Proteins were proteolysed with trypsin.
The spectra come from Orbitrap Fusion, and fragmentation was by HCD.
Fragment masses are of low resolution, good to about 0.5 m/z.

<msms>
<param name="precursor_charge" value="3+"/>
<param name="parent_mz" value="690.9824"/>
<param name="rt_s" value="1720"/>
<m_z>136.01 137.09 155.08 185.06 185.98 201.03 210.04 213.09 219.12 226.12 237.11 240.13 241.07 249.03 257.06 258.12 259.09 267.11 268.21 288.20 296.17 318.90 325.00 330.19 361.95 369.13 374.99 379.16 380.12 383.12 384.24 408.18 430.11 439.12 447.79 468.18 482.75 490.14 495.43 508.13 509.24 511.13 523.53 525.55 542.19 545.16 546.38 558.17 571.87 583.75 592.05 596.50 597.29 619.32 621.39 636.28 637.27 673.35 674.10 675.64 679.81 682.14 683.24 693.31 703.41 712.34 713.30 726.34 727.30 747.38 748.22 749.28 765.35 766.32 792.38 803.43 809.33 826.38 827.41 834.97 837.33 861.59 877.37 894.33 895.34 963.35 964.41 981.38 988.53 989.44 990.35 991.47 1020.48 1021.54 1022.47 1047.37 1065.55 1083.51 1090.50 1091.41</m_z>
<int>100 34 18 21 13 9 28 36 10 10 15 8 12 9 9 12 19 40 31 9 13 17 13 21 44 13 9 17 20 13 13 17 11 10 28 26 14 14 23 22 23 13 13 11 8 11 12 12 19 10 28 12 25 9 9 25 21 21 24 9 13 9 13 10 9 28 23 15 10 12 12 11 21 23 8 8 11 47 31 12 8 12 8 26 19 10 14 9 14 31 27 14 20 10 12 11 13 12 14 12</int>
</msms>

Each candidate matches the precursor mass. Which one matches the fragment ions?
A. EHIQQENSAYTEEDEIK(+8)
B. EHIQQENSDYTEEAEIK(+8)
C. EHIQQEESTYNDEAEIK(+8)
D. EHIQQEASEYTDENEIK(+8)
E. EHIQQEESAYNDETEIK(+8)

The answer is C. b and y ions matched in the spectrum: 11 for A, 17 for B, 21 for C, 10 for D and 13 for E.

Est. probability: 99%
Fragment ions:
Imm-Y 136.01
y1 155.08
b2-H2O 249.03
b2 267.11
y2 268.21
b3 380.12
b6 2+ 383.12
b7 2+ 447.79
y4 468.18
y8 2+ 495.43
y5 597.29
b5 636.28
y6 712.34
b6 765.35
y7-NH3 809.33
y7 826.38
y7 M+1 827.41
b7-NH3 877.37
b7 894.33
b8 981.38
y8 989.44
y9 1090.50
y9 M+1 1091.41